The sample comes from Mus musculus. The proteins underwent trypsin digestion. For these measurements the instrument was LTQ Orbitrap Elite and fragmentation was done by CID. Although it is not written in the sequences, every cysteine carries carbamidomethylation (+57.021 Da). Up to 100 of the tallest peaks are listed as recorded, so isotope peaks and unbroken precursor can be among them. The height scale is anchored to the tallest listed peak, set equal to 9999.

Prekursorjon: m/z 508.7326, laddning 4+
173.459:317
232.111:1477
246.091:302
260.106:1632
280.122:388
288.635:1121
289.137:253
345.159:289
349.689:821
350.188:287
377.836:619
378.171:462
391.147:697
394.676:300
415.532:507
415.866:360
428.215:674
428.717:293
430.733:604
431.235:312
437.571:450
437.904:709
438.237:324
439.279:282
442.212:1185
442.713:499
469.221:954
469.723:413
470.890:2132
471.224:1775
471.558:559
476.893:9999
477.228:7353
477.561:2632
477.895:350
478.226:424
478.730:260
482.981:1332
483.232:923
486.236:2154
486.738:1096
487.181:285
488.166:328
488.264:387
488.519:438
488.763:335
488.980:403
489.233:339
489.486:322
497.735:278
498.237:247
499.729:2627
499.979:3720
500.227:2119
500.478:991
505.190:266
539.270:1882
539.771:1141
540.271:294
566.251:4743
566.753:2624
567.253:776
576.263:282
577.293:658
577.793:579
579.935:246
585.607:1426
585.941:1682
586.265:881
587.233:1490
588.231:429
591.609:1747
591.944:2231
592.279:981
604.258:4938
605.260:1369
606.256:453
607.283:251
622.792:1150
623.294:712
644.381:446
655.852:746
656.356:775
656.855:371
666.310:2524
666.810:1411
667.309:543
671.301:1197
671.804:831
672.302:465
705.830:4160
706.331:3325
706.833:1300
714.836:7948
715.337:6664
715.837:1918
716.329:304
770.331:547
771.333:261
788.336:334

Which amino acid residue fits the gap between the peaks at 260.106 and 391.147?
The spacing of 131.041 matches methionine (M), whose residue mass is 131.040.

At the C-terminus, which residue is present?
Arginine [R].

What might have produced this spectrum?
CVMNVPSLCGTDHTERR - near certain

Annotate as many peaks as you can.
476.89 y12+++
714.84 y12++
477.23 y12+++ isotope
715.34 y12++ isotope
604.26 b5
566.25 y9++
705.83 y12-H2O++
706.33 y12-H2O++ isotope
477.56 y12+++ 2nd isotope
566.75 y9++ isotope
666.31 y11++
591.94 y15+++ isotope
486.24 y8++
715.84 y12++ 2nd isotope
591.61 y15+++
260.11 b2
587.23 b5-NH3
232.11 a2
666.81 y11++ isotope
605.26 b5 isotope
706.83 y12-H2O++ 2nd isotope
442.21 int. MNVP
622.79 y10++
486.74 y8++ isotope
592.28 y15+++ 2nd isotope
349.69 y5++
567.25 y9++ 2nd isotope
623.29 y10++ isotope
391.15 b3
377.84 y9+++
770.33 b7-H2O
667.31 y11++ 2nd isotope
415.53 y10+++
378.17 y9+++ isotope
588.23 b5-NH3 isotope
415.87 y10+++ isotope
477.90 y12+++ 3rd isotope
788.34 b7
488.17 b4-NH3
246.09 int. MN
345.16 int. VMN
350.19 y5++ isotope
487.18 b4-H2O
576.26 a5
505.19 b4
771.33 b7-H2O isotope

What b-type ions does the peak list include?
b2, b3, b4, b5 and b7.